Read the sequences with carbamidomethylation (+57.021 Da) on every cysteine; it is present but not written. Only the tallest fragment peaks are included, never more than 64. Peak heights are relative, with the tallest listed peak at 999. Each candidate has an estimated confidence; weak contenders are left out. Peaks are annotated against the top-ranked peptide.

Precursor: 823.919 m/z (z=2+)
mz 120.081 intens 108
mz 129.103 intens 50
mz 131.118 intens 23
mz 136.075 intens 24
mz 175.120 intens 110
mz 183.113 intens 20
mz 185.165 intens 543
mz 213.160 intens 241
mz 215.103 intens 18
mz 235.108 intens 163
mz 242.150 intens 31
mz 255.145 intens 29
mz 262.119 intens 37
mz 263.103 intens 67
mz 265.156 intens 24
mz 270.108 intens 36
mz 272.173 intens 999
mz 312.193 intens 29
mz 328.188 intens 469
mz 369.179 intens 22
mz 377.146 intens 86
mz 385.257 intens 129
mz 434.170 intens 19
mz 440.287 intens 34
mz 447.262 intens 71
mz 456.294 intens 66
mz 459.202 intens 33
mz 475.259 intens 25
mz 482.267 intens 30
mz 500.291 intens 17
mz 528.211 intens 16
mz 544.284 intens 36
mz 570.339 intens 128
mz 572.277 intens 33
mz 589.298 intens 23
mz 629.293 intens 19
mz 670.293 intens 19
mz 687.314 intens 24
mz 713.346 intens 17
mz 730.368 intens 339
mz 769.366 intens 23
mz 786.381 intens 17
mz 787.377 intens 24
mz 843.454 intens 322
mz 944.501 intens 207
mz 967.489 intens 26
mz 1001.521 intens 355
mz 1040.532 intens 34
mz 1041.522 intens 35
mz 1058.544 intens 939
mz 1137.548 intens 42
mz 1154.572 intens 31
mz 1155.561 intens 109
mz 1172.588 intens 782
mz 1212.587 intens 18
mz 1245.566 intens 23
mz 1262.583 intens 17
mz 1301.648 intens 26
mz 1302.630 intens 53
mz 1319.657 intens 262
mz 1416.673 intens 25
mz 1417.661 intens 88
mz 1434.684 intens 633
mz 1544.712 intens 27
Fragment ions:
  175.120 y1 +R
  272.173 y2 +P
  385.257 y3 +I
  456.294 y4 +A
  570.339 y5 +N
  730.368 y6 +C
  843.454 y7 +L
  944.501 y8 +T
  1001.521 y9 +G
  1058.544 y10 +G
  1172.588 y11 +N
  1319.657 y12 +F
  1434.684 y13 +D
  213.160 b2 +LV
  328.188 b3 +D
  475.259 b4 +F
  589.298 b5 +N
  1262.583 b12
  255.145 y2-NH3
  713.346 y6-NH3
  1040.532 y10-H2O
  1041.522 y10-NH3
  1154.572 y11-H2O
  1155.561 y11-NH3
  1301.648 y12-H2O
  1302.630 y12-NH3
  1416.673 y13-H2O
  1417.661 y13-NH3
  572.277 b5-NH3
  629.293 b6-NH3
  786.381 b8-H2O
  1245.566 b12-NH3
  185.165 a2
  447.262 a4
  215.103 int VD
  235.108 int DF-CO
  262.119 int FN
  263.103 int DF
  377.146 int DFN
  434.170 int DFNG
  459.202 int LCNA
  120.081 imm(F)
Proposed sequence: LVDFNGGTLCNAIPR
Confidence: secure, 99%
Mods: only the fixed ones; Intensity explained: 93%; Stretches of unproven order: L1-V2

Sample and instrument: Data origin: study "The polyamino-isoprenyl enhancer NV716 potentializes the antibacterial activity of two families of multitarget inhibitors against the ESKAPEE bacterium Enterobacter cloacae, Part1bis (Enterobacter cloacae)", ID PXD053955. The sample was taken from Enterobacter cloacae. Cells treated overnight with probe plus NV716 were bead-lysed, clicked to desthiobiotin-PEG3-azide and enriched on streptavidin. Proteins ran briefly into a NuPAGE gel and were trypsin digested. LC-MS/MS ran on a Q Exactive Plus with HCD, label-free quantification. Conditions of this sample: strain: ATCC 23355; material: cell lysate; extract: streptavidin enrichment of click-labelled proteins. The peptides result from digestion with trypsin. Data acquired on Q Exactive Plus. Fragment peaks have been charge-reduced to 1+ wherever their charge could be determined.